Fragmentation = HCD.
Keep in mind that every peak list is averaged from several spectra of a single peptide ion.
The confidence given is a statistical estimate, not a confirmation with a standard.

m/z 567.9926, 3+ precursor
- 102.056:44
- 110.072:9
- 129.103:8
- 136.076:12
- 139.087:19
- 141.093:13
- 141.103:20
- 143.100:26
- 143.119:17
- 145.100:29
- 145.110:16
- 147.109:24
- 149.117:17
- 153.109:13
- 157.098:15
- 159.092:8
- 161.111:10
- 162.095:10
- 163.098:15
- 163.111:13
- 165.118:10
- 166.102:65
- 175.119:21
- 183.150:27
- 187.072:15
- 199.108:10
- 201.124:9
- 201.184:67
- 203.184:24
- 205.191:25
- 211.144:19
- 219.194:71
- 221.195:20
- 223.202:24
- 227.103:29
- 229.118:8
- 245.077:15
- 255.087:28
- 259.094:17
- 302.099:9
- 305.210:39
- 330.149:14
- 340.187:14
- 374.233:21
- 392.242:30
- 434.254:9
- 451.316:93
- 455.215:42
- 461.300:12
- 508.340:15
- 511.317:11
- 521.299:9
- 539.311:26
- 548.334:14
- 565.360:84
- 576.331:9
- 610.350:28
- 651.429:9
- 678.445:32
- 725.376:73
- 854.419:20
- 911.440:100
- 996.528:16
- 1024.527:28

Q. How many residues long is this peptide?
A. A total of 10 residues.

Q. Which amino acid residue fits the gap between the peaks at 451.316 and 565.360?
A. Delta = 114.044; match: asparagine (N) (residue mass 114.043).

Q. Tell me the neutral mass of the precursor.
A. The value is 1700.956 Da, the product of (m/z − 1.00728) and 3.

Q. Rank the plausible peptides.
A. [iTRAQ8plex]-SFADEGLLNK[iTRAQ8plex]
ID confidence: almost certain, 99%
Lower-ranked matches: n/a

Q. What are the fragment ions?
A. 451.316: y1, 565.360: y2, 678.445: y3, 392.242: b1, 539.311: b2, 610.350: b3, 725.376: b4, 854.419: b5, 911.440: b6, 1024.527: b7, 548.334: y2-NH3, 521.299: b2-H2O, 511.317: a2, 996.528: a7, 302.099: internal DEG, 102.056: imm E, 305.210: intact tag